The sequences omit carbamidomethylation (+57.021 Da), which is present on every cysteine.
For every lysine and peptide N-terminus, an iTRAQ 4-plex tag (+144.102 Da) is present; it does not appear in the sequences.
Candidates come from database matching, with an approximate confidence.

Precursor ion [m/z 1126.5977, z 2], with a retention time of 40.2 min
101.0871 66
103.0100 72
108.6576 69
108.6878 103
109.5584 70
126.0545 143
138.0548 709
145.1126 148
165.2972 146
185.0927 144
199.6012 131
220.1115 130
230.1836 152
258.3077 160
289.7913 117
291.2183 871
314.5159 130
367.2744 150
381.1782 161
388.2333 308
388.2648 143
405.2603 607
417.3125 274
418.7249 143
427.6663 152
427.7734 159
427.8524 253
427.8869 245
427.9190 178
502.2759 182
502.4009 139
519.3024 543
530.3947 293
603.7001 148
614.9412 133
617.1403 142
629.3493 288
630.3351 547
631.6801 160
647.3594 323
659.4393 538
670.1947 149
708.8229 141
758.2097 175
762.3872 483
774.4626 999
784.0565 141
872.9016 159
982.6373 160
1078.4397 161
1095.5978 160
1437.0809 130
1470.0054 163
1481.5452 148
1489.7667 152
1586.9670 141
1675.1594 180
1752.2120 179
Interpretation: KLEDEILVM[Oxidation]DDQNNK (almost certain)
Precursor mass error: +3.4 ppm | Matched intensity: 48% | Cleavages seen: 9 of 14 | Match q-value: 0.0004 | Protein's organism: Homo sapiens | Order not fixed by the main ion series: E5-D10
Peaks accounted for: {"y1": 291.2183, "y2-NH3": 388.2333, "y2": 405.2603, "b1": 417.3125, "y3-NH3": 502.2759, "a2": 502.4009, "y3": 519.3024, "b2": 530.3947, "y4-H2O": 629.3493, "y4-NH3": 630.3351, "y4": 647.3594, "b3": 659.4393, "y5": 762.3872, "b4": 774.4626}

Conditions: Material from Homo sapiens was analysed. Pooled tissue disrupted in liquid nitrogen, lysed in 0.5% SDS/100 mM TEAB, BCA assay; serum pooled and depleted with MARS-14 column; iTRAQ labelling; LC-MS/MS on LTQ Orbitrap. Sample conditions: material: brain vessel tissue; groups in itraq mix: control and three intracranial aneurysm subgroups (pooled). Enzyme: trypsin. Which instrument and fragmentation? LTQ Orbitrap and HCD.